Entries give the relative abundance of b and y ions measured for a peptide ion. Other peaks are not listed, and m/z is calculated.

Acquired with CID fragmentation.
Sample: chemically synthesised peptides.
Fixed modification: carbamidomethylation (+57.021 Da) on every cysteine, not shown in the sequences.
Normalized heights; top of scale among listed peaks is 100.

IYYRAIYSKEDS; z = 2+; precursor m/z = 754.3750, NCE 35
(478.21, 4) = y4+
(565.25, 11) = y5+
(579.82, 3) = b9++
(596.32, 5) = b4+
(616.30, 6) = y10++
(644.34, 47) = b10++
(667.36, 6) = b5+
(697.83, 5) = y11++
(701.85, 100) = b11++
(728.31, 10) = y6+
(780.44, 28) = b6+
(841.39, 1) = y7+
(912.43, 2) = y8+
(943.50, 37) = b7+
(1030.54, 18) = b8+
(1068.53, 1) = y9+
(1158.63, 16) = b9+
(1231.60, 4) = y10+

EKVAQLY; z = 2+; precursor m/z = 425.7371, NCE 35
(182.08, 100) = y1+
(295.17, 69) = y2+
(335.20, 3) = b6++
(494.26, 10) = y4+
(556.31, 5) = b5+
(593.33, 47) = y5+
(669.39, 18) = b6+

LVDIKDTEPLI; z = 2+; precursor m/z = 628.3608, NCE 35
(213.16, 12) = b2+
(245.19, 7) = y2+
(285.19, 2) = b5++
(328.19, 10) = b3+
(342.24, 61) = y3+
(342.70, 9) = b6++
(441.27, 12) = b4+
(471.28, 10) = y4+
(506.27, 42) = b9++
(522.28, 4) = y9++
(562.81, 100) = b10++
(569.37, 6) = b5+
(571.82, 36) = y10++
(572.33, 5) = y5+
(684.39, 5) = b6+
(687.36, 5) = y6+
(785.44, 13) = b7+
(815.45, 20) = y7+
(914.48, 88) = b8+
(928.53, 8) = y8+
(1011.54, 5) = b9+
(1043.56, 47) = y9+
(1124.62, 11) = b10+
(1142.63, 1) = y10+

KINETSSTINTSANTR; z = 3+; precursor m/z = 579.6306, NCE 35
(276.17, 6) = y2+
(325.17, 6) = y6++
(356.23, 3) = b3+
(382.19, 23) = y7++
(390.21, 23) = y3+
(431.22, 9) = b8++
(438.73, 6) = y8++
(461.25, 54) = y4+
(485.27, 9) = b4+
(487.76, 37) = b9++
(544.78, 40) = b10++
(548.28, 69) = y5+
(586.32, 26) = b5+
(595.31, 60) = b11++
(626.81, 3) = y12++
(638.82, 34) = b12++
(649.33, 34) = y6+
(673.35, 9) = b6+
(674.34, 14) = b13++
(731.36, 9) = b14++
(760.38, 9) = b7+
(763.37, 100) = y7+
(781.89, 6) = b15++
(861.43, 63) = b8+
(974.52, 49) = b9+
(1088.56, 17) = b10+

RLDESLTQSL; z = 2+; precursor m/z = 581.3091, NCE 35
(219.13, 21) = y2+
(347.19, 10) = y3+
(385.22, 2) = b3+
(408.22, 4) = b7++
(448.24, 23) = y4+
(472.25, 5) = b8++
(514.26, 7) = b4+
(515.76, 100) = b9++
(561.32, 4) = y5+
(601.29, 4) = b5+
(648.36, 4) = y6+
(714.38, 38) = b6+
(815.43, 24) = b7+
(892.43, 2) = y8+
(943.48, 55) = b8+
(1030.52, 6) = b9+

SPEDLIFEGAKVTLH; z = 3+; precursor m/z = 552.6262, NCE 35
(156.08, 1) = y1+
(185.09, 6) = b2+
(269.16, 1) = y2+
(314.13, 6) = b3+
(363.22, 16) = y7++
(370.21, 3) = y3+
(427.74, 9) = y8++
(429.16, 9) = b4+
(469.28, 6) = y4+
(501.27, 41) = y9++
(542.25, 7) = b5+
(557.82, 10) = y10++
(597.37, 3) = y5+
(614.36, 20) = y11++
(655.33, 7) = b6+
(668.41, 1) = y6+
(671.87, 39) = y12++
(694.36, 3) = b13++
(725.43, 9) = y7+
(736.39, 100) = y13++
(750.90, 1) = b14++
(784.92, 7) = y14++
(802.40, 1) = b7+
(854.47, 4) = y8+
(931.44, 3) = b8+
(1001.54, 4) = y9+
(1059.50, 1) = b10+
(1187.59, 1) = b11+

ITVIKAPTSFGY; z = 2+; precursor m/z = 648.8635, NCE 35
(215.14, 8) = b2+
(239.10, 6) = y2+
(313.72, 1) = b6++
(314.21, 8) = b3+
(386.17, 7) = y3+
(412.77, 2) = b8++
(427.29, 22) = b4+
(456.28, 4) = b9++
(473.20, 4) = y4+
(529.82, 10) = b10++
(541.80, 20) = y10++
(555.39, 14) = b5+
(558.33, 28) = b11++
(574.25, 5) = y5+
(592.32, 7) = y11++
(626.42, 100) = b6+
(671.30, 49) = y6+
(723.48, 3) = b7+
(742.34, 38) = y7+
(824.52, 9) = b8+
(870.44, 46) = y8+
(911.56, 11) = b9+
(983.52, 39) = y9+
(1058.62, 18) = b10+
(1082.59, 45) = y10+
(1115.65, 6) = b11+
(1183.64, 3) = y11+

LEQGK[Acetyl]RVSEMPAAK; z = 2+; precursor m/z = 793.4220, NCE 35
(371.19, 4) = b3+
(386.24, 36) = y4+
(416.72, 1) = y8++
(470.76, 2) = b8++
(517.28, 34) = y5+
(535.29, 3) = b9++
(598.32, 1) = b5+
(600.81, 3) = b10++
(608.33, 4) = y11++
(646.32, 11) = y6+
(649.33, 4) = b11++
(672.36, 46) = y12++
(684.85, 5) = b12++
(720.37, 6) = b13++
(733.35, 6) = y7+
(736.88, 7) = y13++
(754.42, 9) = b6+
(832.42, 5) = y8+
(853.49, 6) = b7+
(940.52, 6) = b8+
(988.52, 4) = y9+
(1069.56, 66) = b9+
(1158.63, 1) = y10+
(1200.60, 100) = b10+
(1215.65, 4) = y11+
(1343.71, 2) = y12+
(1368.69, 16) = b12+
(1439.73, 20) = b13+

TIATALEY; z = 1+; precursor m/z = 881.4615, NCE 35
(286.18, 2) = b3+
(387.22, 4) = b4+
(424.21, 4) = y3+
(458.26, 18) = b5+
(495.24, 6) = y4+
(571.34, 40) = b6+
(596.29, 16) = y5+
(667.33, 22) = y6+
(700.39, 100) = b7+

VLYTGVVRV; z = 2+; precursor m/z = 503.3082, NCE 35
(213.16, 35) = b2+
(265.18, 3) = y5++
(274.19, 9) = y2+
(373.26, 16) = y3+
(376.22, 14) = b3+
(397.23, 27) = y7++
(444.77, 51) = b8++
(453.77, 2) = y8++
(472.32, 12) = y4+
(477.27, 18) = b4+
(529.35, 43) = y5+
(534.29, 5) = b5+
(630.39, 39) = y6+
(633.36, 9) = b6+
(732.43, 5) = b7+
(793.46, 100) = y7+
(888.53, 3) = b8+
(906.54, 3) = y8+

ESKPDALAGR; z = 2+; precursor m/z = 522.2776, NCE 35
(414.24, 21) = y8++
(457.76, 36) = y9++
(487.30, 14) = y5+
(699.38, 100) = y7+

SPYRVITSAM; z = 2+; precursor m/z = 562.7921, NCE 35
(185.09, 8) = b2+
(221.10, 22) = y2+
(302.17, 3) = b5++
(308.13, 14) = y3+
(348.16, 6) = b3+
(358.71, 3) = b6++
(389.22, 3) = y7++
(409.18, 55) = y4+
(452.75, 26) = b8++
(470.75, 31) = y8++
(488.27, 99) = b9++
(504.26, 17) = b4+
(519.28, 18) = y9++
(522.26, 18) = y5+
(603.32, 12) = b5+
(621.33, 8) = y6+
(716.41, 100) = b6+
(777.43, 3) = y7+
(817.46, 45) = b7+
(904.49, 23) = b8+
(940.49, 10) = y8+
(975.53, 61) = b9+